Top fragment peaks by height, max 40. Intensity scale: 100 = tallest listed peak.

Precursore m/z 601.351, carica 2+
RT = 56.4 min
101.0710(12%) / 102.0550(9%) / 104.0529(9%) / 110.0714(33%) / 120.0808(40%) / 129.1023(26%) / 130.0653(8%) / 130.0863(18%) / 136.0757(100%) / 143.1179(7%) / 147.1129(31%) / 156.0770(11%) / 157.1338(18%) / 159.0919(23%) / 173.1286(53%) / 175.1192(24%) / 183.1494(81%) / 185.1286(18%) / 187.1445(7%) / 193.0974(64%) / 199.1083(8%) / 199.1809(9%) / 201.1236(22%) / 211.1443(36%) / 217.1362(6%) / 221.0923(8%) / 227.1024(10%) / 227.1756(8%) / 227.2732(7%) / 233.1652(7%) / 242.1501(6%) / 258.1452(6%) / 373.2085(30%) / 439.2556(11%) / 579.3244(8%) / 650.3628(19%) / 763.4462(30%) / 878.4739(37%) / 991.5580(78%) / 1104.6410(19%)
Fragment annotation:
immonium Q 101.07
immonium Y 136.08
internal IA-CO 157.13
y_1 175.12
a_2 183.15
internal IA 185.13
internal IL-CO 199.18
b_2 211.14
internal IL 227.18
internal LQ 242.15
b_4 439.26
y_4 579.32
y_5 650.36
y_6 763.45
y_7 878.47
y_8 991.56
y_9 1104.64
Possible sequences:
  PILDIALQYR	99%
Mods: none; Calculated mass: 1200.6867 Da; Cleavages seen: 7 of 9; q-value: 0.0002; Observed mass: 1200.687 Da; Order taken from the database: L7-Y9

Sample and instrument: Protein cleavage by trypsin. Ion dissociation was performed by HCD.